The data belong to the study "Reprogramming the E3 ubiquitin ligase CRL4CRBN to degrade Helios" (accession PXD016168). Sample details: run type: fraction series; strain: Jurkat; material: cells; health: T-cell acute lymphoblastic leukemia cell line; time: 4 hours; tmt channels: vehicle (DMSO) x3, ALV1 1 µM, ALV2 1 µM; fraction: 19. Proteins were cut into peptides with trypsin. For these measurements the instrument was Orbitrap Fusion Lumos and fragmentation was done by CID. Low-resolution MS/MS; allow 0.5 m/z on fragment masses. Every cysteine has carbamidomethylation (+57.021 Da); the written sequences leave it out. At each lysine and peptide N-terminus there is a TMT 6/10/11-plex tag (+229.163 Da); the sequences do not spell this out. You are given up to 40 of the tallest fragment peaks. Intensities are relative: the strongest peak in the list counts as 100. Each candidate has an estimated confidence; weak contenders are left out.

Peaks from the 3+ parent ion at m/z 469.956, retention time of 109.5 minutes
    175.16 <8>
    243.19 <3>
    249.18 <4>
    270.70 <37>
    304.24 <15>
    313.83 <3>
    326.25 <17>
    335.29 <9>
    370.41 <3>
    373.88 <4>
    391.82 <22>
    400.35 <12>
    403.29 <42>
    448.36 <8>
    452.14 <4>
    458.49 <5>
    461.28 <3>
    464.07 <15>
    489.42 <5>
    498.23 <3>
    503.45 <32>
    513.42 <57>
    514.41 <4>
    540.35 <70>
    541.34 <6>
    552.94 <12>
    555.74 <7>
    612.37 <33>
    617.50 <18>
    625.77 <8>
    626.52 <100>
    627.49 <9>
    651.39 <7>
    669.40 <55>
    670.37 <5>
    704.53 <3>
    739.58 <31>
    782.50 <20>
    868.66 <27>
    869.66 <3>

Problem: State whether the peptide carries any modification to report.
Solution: Modifications to report: none.

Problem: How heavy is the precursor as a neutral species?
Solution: (m/z − 1.00728) × 3 = 1406.846 Da.

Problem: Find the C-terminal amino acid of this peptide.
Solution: R, that is, arginine.

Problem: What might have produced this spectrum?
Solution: AVLLLEHVER (confidence 99%)

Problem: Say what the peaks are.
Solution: 175.16 (y1) | 304.24 (y2) | 403.29 (y3) | 540.35 (y4) | 270.70 (y4²⁺) | 669.40 (y5) | 335.29 (y5²⁺) | 782.50 (y6) | 391.82 (y6²⁺) | 448.36 (y7²⁺) | 400.35 (b2) | 513.42 (b3) | 626.52 (b4) | 739.58 (b5) | 370.41 (b5²⁺) | 868.66 (b6) | 503.45 (b7²⁺) | 552.94 (b8²⁺) | 617.50 (b9²⁺) | 651.39 (y5-H2O) | 326.25 (y5-H2O²⁺) | 464.07 (parent-H2O³⁺) | 514.41 (b3 13C) | 541.34 (y4 13C) | 627.49 (b4 13C) | 670.37 (y5 13C) | 869.66 (b6 13C)

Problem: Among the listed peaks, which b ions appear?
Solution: b2, b3, b4, b5, b6, b7, b8 and b9.

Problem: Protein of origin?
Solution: Long-chain-fatty-acid--CoA ligase 6 (ACSL6, Q9UKU0), residues 206 to 215.